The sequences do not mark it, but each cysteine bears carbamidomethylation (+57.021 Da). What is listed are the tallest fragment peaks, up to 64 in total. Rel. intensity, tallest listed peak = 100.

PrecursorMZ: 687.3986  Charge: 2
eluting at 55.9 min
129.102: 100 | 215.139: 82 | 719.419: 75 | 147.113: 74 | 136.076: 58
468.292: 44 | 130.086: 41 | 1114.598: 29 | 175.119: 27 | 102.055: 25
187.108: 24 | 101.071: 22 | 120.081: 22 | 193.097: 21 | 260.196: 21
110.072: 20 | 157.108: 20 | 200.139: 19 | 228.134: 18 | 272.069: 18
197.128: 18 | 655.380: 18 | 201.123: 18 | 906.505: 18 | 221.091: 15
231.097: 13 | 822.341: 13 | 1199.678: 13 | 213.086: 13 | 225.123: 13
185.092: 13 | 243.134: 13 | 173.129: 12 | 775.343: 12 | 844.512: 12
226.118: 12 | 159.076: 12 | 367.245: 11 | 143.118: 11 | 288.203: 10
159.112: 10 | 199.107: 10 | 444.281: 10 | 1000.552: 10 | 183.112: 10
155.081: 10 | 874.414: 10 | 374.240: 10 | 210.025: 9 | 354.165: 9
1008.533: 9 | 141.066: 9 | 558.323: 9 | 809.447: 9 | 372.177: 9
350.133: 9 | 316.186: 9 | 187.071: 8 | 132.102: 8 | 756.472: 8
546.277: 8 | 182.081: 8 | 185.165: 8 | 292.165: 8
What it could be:
1) RPITPPGPPSNIK: 99%
Formula: C62H104N18O17 | Calculated monoisotopic mass: 1372.7827 Da | Error: -0.0 ppm | Bonds covered: 8 of 12 | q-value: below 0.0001 | Protein match: Titin isoform X1 (ttn.1, A0AC58GHJ4)
Peaks accounted for:
- 129.102: y1-H2O
- 130.086: y1-NH3
- 147.113: y1
- 260.196: y2
- 367.245: b3
- 374.240: y3
- 468.292: b4
- 558.323: y5
- 655.380: y6
- 719.419: b7
- 809.447: y8
- 906.505: y9
- 1000.552: b10
- 1114.598: b11
- 1199.678: y12-H2O

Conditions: Species sampled: Danio rerio. Recorded for this sample: material: whole larvae; time: 6 days post fertilization. Proteins were cut into peptides with trypsin. Spectra from Q Exactive.